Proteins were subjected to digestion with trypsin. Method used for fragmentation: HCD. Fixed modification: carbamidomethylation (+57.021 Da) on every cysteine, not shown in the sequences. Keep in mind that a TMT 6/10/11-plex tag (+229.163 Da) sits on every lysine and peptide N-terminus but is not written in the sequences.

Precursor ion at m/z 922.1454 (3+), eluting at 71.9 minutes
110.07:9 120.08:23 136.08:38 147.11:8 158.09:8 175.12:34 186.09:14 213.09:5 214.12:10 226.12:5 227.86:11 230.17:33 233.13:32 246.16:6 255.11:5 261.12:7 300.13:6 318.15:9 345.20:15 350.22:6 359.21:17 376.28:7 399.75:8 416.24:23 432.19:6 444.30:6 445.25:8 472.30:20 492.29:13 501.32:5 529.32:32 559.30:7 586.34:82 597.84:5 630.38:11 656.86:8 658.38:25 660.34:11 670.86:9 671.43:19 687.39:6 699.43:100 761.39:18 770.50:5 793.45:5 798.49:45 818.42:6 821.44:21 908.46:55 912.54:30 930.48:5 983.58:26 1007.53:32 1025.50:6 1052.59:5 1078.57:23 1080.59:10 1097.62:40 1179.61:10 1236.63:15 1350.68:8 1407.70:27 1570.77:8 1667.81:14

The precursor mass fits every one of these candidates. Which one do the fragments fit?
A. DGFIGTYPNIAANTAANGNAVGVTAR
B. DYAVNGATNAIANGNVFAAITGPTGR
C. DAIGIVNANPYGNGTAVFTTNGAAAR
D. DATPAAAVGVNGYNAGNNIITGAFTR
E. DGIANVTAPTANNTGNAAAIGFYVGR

DAIGIVNANPYGNGTAVFTTNGAAAR (C). The matched b and y ions number 3 for A, 2 for B, 24 for C, 3 for D and 3 for E.

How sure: secure
Marked peaks: 175.12 [y1], 246.16 [y2], 445.25 [y5], 559.30 [y6], 660.34 [y7], 761.39 [y8], 908.46 [y9], 1007.53 [y10], 1078.57 [y11], 1179.61 [y12], 1236.63 [y13], 1350.68 [y14], 1407.70 [y15], 1570.77 [y16], 1667.81 [y17], 345.20 [b1], 416.24 [b2], 529.32 [b3], 586.34 [b4], 699.43 [b5], 798.49 [b6], 912.54 [b7], 983.58 [b8], 1097.62 [b9], 158.09 [y1-NH3], 1080.59 [b9-NH3], 501.32 [a3], 671.43 [a5], 770.50 [a6], 186.09 [internal NA], 214.12 [internal VN], 233.13 [internal PY-CO], 261.12 [internal PY], 300.13 [internal NAN], 318.15 [internal PYG], 432.19 [internal NPYG], 120.08 [immonium F], 136.08 [immonium Y], 230.17 [intact tag]